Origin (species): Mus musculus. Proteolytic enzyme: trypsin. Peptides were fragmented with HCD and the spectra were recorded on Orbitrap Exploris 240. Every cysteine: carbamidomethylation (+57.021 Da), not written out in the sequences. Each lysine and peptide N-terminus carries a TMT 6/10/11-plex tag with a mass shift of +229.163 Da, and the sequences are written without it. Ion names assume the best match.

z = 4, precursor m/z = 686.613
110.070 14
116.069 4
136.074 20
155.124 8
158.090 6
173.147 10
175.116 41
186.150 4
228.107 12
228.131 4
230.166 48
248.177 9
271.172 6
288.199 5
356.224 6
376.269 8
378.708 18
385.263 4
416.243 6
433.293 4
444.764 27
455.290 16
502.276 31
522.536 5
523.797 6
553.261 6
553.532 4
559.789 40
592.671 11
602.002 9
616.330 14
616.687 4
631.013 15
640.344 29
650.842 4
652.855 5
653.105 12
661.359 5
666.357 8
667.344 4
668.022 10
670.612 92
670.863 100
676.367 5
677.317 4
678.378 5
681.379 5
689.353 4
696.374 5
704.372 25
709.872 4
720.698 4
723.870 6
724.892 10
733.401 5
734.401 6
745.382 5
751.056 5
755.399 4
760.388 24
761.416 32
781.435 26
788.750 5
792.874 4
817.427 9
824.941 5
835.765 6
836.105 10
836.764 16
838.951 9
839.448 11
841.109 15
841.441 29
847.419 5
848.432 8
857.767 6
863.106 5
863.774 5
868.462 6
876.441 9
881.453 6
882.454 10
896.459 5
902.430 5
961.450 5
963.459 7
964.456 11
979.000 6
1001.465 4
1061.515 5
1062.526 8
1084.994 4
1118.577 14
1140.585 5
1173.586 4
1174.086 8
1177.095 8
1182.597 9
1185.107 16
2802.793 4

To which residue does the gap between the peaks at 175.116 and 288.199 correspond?
Taking the difference yields 113.083, in agreement with leucine or isoleucine (L/I), residue mass 113.084.

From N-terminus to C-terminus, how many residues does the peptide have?
A total of 16 residues.

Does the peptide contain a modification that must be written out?
Yes, it bears oxidation on M11.

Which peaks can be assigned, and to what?
* 136.074 = imm(Y)
* 158.090 = y1-NH3
* 175.116 = y1
* 230.166 = tag ion
* 271.172 = y2-NH3
* 288.199 = y2
* 416.243 = b1
* 444.764 = b3++
* 502.276 = b4++
* 559.789 = b5++
* 602.002 = b9+++
* 616.330 = b6++
* 640.344 = b10+++
* 650.842 = b7-H2O++
* 661.359 = y5-NH3
* 670.612 = parent-CH4SO++++
* 670.863 = parent-CH4SO++++ 13C
* 678.378 = y5
* 689.353 = b11+++
* 704.372 = y9-H2O++
* 723.870 = b8++
* 761.416 = y6-CH4SO
* 876.441 = y7-CH4SO
* 1118.577 = b5

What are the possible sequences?
  WKDDDISQKDM(ox)YNIIR: 0.99

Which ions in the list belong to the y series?
y1, y2 and y5.

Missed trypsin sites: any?
The number of missed sites is 2: after K2 and K9.